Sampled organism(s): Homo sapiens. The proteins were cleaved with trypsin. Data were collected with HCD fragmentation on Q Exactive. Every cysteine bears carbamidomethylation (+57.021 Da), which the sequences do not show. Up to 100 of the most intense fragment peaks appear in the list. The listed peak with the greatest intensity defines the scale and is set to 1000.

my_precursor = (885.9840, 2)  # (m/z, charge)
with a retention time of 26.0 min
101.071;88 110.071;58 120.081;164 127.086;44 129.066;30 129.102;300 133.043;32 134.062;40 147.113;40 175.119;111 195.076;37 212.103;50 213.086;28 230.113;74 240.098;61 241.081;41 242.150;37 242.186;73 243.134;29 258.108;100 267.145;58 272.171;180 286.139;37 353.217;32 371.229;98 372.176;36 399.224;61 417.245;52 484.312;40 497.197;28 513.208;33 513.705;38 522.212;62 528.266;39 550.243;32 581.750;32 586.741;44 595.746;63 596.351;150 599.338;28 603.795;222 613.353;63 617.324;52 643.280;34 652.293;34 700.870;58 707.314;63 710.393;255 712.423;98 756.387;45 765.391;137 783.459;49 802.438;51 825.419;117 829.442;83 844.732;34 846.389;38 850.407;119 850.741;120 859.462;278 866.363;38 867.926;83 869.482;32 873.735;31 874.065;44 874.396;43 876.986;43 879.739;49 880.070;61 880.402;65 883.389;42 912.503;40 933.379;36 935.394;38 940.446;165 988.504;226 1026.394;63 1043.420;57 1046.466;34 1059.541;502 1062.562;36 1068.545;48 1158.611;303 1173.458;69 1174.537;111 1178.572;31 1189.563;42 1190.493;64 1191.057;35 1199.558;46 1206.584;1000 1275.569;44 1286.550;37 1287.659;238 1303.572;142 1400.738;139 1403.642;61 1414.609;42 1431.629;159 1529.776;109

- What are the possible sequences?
  LKELEVAEGGKAELER
How sure: 99%

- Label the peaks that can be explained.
  175.119 = y1 | 240.098 = internal-AEG-H2O | 242.186 = b2 | 258.108 = internal-AEG | 353.217 = b3-H2O | 371.229 = b3 | 372.176 = internal-ELE | 417.245 = y3 | 484.312 = b4 | 613.353 = b5 | 617.324 = y5 | 700.870 = y13²⁺ | 712.423 = b6 | 756.387 = y14-H2O²⁺ | 765.391 = y14²⁺ | 783.459 = b7 | 802.438 = y7 | 829.442 = y15²⁺ | 859.462 = y8 | 912.503 = b8 | 988.504 = y9 | 1059.541 = y10 | 1158.611 = y11 | 1287.659 = y12 | 1400.738 = y13 | 1529.776 = y14

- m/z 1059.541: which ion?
  m/z: 1059.541 | Ion: y10 | Description: the last 10 residues (AEGGKAELER), charge 1+

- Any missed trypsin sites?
  2 in total, after K2 and K11.

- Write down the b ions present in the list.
  b2, b3, b4, b5, b6, b7 and b8.

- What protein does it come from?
  Hsp90 co-chaperone Cdc37 (CDC37, Q16543), residues 68 to 83.